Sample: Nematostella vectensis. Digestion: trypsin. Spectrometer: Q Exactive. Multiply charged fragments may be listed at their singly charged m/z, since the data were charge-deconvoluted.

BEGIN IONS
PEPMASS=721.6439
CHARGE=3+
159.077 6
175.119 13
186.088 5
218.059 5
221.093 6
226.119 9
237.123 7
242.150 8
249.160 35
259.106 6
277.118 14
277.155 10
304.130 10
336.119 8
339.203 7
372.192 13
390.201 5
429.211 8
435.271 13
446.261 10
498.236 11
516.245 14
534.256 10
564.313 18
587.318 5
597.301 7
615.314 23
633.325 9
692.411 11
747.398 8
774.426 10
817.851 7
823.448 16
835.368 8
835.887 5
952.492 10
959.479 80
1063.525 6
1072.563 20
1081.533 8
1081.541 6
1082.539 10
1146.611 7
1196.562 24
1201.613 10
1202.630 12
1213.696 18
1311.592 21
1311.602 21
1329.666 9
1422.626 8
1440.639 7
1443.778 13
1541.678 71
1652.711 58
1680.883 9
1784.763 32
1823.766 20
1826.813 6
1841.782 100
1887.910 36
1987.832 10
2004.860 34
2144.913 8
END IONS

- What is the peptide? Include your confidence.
  GTYGDQTEDDEEMKEFLR (99%)

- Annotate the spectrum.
  159.08  b2
175.12  y1
221.09  internal YG
259.11  internal EF-H2O
277.12  internal EF
304.13  b3-H2O
336.12  internal YGD
372.19  internal EFL-H2O
390.20  internal EFL
435.27  y3
564.31  y4
692.41  y5
823.45  y6
835.37  y13(2+)
952.49  y7
1063.53  y8-H2O
1081.53  y8
1082.54  y8 isotope
1196.56  y9
1311.59  y10
1422.63  y11-H2O
1440.64  y11
1541.68  y12
1652.71  y13-NH3
1784.76  y14
1823.77  y15-H2O
1841.78  y15
1987.83  y16-NH3
2004.86  y16

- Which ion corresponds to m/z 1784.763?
  Assignment for m/z 1784.763: y14, i.e. the last 14 residues (DQTEDDEEMKEFLR), charge 1+.

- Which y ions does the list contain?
  y1, y3, y4, y5, y6, y7, y8, y9, y10, y11, y12, y13, y14, y15 and y16.

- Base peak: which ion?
  The signal at m/z 1841.782 corresponds to y15, namely the last 15 residues (GDQTEDDEEMKEFLR), charge 1+.